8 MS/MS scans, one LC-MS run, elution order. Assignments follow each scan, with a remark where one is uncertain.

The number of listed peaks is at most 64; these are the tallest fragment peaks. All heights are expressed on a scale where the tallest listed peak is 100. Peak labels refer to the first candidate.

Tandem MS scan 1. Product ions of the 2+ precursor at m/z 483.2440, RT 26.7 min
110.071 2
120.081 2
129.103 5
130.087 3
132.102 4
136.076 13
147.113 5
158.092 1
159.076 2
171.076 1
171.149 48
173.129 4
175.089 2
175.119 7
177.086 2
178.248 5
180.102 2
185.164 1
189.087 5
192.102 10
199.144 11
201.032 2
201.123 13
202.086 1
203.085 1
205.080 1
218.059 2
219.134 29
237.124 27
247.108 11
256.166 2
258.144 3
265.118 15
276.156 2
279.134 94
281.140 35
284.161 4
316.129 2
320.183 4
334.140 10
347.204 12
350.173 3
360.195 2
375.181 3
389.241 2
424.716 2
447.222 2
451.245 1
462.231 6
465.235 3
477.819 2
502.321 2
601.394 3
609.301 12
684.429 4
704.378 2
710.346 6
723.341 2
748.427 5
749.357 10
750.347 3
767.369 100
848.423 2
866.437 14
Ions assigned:
147.113 → y1+ +K
276.156 → y2+ +E
389.241 → y3+ +L
502.321 → y4+ +L
601.394 → y5+ +V
748.427 → y6+ +M[Oxidation]
218.059 → b2+ +GC[Carbamidomethyl]
129.103 → y1-H2O+
130.087 → y1-NH3+
258.144 → y2-H2O+
684.429 → y6-CH4SO+
451.245 → prec-CH4SO++
First choice: GC[Carbamidomethyl]M[Oxidation]VLLEK (prob. 0.90)
Calculated monoisotopic mass: 964.4722 Da; Precursor mass error: +1.3 ppm; Backbone bonds with an ion: 6 of 7; Precursor neutral mass: 964.473 Da

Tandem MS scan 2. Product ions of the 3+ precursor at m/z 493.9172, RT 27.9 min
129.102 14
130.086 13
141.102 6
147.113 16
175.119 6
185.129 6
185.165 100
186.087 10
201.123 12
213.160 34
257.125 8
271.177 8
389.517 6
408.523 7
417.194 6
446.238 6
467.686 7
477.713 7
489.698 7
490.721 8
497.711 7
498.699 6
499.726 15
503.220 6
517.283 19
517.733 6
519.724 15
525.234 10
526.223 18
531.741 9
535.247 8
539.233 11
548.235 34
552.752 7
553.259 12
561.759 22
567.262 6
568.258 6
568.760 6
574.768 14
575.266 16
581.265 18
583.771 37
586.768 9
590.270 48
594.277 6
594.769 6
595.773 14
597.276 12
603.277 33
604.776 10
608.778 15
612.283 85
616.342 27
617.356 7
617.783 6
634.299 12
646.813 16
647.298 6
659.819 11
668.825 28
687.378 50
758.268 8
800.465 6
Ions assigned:
147.113 → y1+ +K
499.726 → y9++
535.247 → y10++ +A
583.771 → y11++ +P
389.517 → y11+++
634.299 → y12++ +T
213.160 → b2+ +VI
129.102 → y1-H2O+
130.086 → y1-NH3+
201.123 → y4-NH3++
490.721 → y9-H2O++
574.768 → y11-H2O++
575.266 → y11-NH3++
185.165 → a2+
First choice: VITPAPSETQATVK with a calcium ion in place of two protons (+37.947 Da); the site is not settled (prob. 0.40)
Precursor neutral mass: 1478.730 Da

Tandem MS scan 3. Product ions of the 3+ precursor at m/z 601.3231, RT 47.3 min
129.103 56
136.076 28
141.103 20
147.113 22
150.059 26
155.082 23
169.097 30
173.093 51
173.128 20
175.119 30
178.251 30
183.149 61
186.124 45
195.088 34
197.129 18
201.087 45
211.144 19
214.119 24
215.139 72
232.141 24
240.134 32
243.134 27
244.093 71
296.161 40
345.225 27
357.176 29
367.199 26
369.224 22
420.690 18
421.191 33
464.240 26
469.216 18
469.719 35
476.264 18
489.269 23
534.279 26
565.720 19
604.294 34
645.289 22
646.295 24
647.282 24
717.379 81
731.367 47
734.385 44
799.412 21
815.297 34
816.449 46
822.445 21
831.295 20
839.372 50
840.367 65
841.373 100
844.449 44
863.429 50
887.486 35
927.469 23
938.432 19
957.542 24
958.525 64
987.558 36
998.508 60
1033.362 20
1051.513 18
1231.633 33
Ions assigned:
147.113 → y1+ +K
734.385 → y7+
863.429 → y8+ +E
1231.633 → y12+
201.087 → b2+ +AE
129.103 → y1-H2O+
296.161 → b3-H2O+
822.445 → b8-H2O+
173.093 → a2+
First choice: AELEKPATVESINAAMK (prob. 0.85)
Calculated monoisotopic mass: 1800.9292 Da; Precursor mass error: +10.2 ppm; Backbone bonds with an ion: 5 of 16; Precursor neutral mass: 1800.947 Da

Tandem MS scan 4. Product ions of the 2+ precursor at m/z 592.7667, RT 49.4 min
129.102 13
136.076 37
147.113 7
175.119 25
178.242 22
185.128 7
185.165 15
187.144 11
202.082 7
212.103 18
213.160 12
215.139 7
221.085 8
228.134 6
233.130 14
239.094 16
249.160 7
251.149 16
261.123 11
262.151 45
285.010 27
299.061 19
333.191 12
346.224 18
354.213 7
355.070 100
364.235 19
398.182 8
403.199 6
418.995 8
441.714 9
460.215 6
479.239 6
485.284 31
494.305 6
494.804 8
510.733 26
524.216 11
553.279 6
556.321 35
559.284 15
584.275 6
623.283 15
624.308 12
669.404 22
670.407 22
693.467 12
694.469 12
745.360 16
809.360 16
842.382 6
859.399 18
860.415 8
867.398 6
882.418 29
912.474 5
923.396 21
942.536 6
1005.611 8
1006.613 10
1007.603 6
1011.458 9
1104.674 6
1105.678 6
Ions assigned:
175.119 → y1+ +R
262.151 → y2+ +S
524.216 → y4+ +M[Oxidation]D
623.283 → y5+ +V
809.360 → y6+ +W
923.396 → y7+ +N
510.733 → y8++ +P
261.123 → b2+ +YP
460.215 → y4-CH4SO+
559.284 → y5-CH4SO+
745.360 → y6-CH4SO+
233.130 → a2+
398.182 → internal PNW
136.076 → imm(Y)
First choice: YPNWVM[Oxidation]DSR as its M+1 isotope (prob. 0.99)
Calculated monoisotopic mass: 1182.5128 Da; Backbone bonds with an ion: 7 of 8; Precursor neutral mass: 1183.519 Da (M+1 peak)

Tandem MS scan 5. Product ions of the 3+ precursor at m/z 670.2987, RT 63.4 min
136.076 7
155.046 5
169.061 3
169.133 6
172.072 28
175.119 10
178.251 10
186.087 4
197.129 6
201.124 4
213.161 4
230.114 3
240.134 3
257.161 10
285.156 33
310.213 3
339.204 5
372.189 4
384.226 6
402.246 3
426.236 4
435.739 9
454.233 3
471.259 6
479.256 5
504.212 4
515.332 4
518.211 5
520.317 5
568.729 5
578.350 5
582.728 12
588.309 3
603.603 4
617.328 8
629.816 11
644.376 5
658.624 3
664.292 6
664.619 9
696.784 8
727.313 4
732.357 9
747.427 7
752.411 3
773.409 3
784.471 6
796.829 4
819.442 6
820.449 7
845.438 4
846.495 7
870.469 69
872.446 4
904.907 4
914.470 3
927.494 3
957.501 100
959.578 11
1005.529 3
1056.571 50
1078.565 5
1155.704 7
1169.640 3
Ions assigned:
175.119 → y1+ +R
617.328 → y5+
732.357 → y6+ +D
845.438 → y7+ +I
727.313 → y12++
904.907 → y15++ +NIQ
603.603 → y15+++
664.292 → prec-H2O+++
664.619 → prec-NH3+++
First choice: AENIQPSQEEIDAEIER and a calcium ion in place of two protons (+37.947 Da), position not fixed by the fragments (prob. 0.40)
Precursor neutral mass: 2007.874 Da

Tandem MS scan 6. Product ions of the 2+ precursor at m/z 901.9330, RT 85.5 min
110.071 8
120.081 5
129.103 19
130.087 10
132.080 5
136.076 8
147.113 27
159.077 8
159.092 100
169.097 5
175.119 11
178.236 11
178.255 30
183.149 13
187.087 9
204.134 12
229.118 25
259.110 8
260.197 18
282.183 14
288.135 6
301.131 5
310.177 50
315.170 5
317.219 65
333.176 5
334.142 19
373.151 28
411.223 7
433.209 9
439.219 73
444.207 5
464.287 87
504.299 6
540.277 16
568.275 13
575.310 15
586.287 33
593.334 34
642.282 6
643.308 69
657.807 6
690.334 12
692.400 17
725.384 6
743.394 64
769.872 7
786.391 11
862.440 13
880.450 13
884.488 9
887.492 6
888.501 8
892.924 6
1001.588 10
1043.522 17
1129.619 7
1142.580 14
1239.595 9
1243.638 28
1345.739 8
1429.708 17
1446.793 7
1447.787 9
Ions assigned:
147.113 → y1+ +K
204.134 → y2+ +G
333.176 → y3+ +E
575.310 → y5+ +LE
743.394 → y7+ +PA
880.450 → y8+ +H
1043.522 → y9+ +Y
1142.580 → y10+ +V
1243.638 → y11+ +T
1429.708 → y12+ +W
373.151 → b3+ +DAW
129.103 → y1-H2O+
130.087 → y1-NH3+
315.170 → y3-H2O+
444.207 → y4-H2O+
725.384 → y7-H2O+
862.440 → y8-H2O+
159.077 → a2+
892.924 → prec-NH3++
282.183 → internal PAL
411.223 → internal PALE
110.071 → imm(H)
136.076 → imm(Y)
159.092 → imm(W)
First choice: DAWWTVYHPALEEGK as its M+1 isotope (prob. 0.99)
Calculated monoisotopic mass: 1800.8471 Da; Backbone bonds with an ion: 10 of 14; Precursor neutral mass: 1801.851 Da (M+1 peak)

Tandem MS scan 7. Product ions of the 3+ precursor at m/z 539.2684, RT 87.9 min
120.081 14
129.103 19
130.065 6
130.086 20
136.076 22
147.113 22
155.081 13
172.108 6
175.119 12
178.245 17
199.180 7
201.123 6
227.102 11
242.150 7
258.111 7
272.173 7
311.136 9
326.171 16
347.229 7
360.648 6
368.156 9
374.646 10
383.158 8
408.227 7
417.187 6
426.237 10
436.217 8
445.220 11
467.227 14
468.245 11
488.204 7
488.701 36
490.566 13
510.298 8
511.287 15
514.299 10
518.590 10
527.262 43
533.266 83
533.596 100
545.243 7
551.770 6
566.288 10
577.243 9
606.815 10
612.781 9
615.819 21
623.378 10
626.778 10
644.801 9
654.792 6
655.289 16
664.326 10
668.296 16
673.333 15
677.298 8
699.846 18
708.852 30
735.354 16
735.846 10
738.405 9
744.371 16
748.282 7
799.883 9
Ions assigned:
147.113 → y1+ +K
347.229 → y3+ +TV
510.298 → y4+ +Y
623.378 → y5+ +L
738.405 → y6+ +D
566.288 → y9++ +IE[Cation:Ca]I
615.819 → y10++ +V
673.333 → y11++ +D
708.852 → y12++ +A
744.371 → y13++ +A
129.103 → y1-H2O+
130.086 → y1-NH3+
606.815 → y10-H2O++
664.326 → y11-H2O++
699.846 → y12-H2O++
368.156 → b4-H2O+
467.227 → b5-H2O+
748.282 → b7-NH3+
172.108 → a2+
533.266 → prec-H2O+++
533.596 → prec-NH3+++
201.123 → internal TV
258.111 → internal AAD
136.076 → imm(Y)
First choice: QAADVIEIDLYTVK and a calcium ion in place of two protons (+37.947 Da), position not fixed by the fragments (prob. 0.90)
Precursor neutral mass: 1614.783 Da

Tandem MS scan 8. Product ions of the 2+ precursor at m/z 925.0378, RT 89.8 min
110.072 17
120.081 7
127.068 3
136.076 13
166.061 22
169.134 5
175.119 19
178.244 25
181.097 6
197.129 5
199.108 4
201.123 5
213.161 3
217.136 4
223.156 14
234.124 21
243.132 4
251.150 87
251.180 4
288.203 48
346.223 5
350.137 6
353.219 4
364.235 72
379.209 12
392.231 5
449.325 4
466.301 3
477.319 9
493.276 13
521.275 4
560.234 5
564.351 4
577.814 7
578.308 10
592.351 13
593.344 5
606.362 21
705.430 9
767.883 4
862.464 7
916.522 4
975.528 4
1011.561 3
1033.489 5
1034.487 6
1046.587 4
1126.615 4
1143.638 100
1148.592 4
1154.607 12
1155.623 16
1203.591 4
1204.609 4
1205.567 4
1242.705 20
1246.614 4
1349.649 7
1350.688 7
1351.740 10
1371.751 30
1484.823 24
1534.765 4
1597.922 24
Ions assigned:
175.119 → y1+ +R
288.203 → y2+ +I
862.464 → y8+
1046.587 → y10+ +AL
1143.638 → y11+ +P
1242.705 → y12+ +V
1371.751 → y13+ +E
1484.823 → y14+ +I
1597.922 → y15+ +L
251.150 → b2+ +IH
364.235 → b3+ +L
477.319 → b4+ +I
606.362 → b5+ +E
705.430 → b6+ +V
1126.615 → y11-NH3+
346.223 → b3-H2O+
223.156 → a2+
449.325 → a4+
169.134 → internal VP-CO
197.129 → internal VP
201.123 → internal IS
243.132 → internal IE
353.219 → internal PALA
466.301 → internal PALAI
493.276 → internal HLIE
110.072 → imm(H)
First choice: IHLIEVPALAISSTDIR as its M+1 isotope (prob. 0.99)
Calculated monoisotopic mass: 1847.0516 Da; Backbone bonds with an ion: 9 of 16; Precursor neutral mass: 1848.061 Da (M+1 peak)

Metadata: Organism of origin: Moorella thermoacetica ATCC 39073. Conditions of this sample: strain: ATCC 39073. Protease for the digest: trypsin. The fragmentation method was HCD, and the measurements were made on Orbitrap Fusion Lumos.